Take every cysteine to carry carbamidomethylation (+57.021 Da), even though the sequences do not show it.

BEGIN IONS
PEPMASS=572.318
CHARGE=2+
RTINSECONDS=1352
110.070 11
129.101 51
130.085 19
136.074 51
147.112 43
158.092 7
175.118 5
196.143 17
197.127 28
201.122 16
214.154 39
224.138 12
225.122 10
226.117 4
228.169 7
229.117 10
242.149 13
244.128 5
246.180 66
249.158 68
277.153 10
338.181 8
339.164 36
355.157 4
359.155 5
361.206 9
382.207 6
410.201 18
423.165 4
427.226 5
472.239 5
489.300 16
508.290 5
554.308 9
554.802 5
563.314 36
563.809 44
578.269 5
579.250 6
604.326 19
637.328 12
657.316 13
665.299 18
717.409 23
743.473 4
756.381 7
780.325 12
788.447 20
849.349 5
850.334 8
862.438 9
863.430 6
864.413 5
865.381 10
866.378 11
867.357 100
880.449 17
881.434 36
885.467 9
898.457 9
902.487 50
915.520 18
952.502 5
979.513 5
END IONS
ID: QLNALDKDVK (0.99)
Modifications: none; Elemental formula: C49H86N14O17; Theoretical neutral mass: 1142.6295 Da; Protein: Fructose-bisphosphate aldolase class 1 (fda, A5FLD7); Residues whose order the peaks leave open: none
Interpreted peaks: 147.11: y1, 246.18: y2, 361.21: y3, 489.30: y4, 604.33: y5, 717.41: y6, 788.45: y7, 902.49: y8, 508.29: y9++, 242.15: b2, 427.23: b4, 898.46: b8, 129.10: y1-H2O, 130.09: y1-NH3, 228.17: y2-H2O, 885.47: y8-NH3, 224.14: b2-H2O, 225.12: b2-NH3, 338.18: b3-H2O, 339.16: b3-NH3, 410.20: b4-NH3, 637.33: b6-H2O, 880.45: b8-H2O, 881.43: b8-NH3, 979.51: b9-H2O, 214.15: a2, 563.31: p-H2O++, 563.81: p-NH3++, 201.12: internal LD-CO, 229.12: internal LD, 244.13: internal DK, 359.16: internal DKD, 472.24: internal LDKD

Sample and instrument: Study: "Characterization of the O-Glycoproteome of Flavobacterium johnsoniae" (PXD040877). Sample organism: Flavobacterium johnsoniae UW101. The sample was digested using trypsin. Data acquired on Orbitrap Fusion Lumos.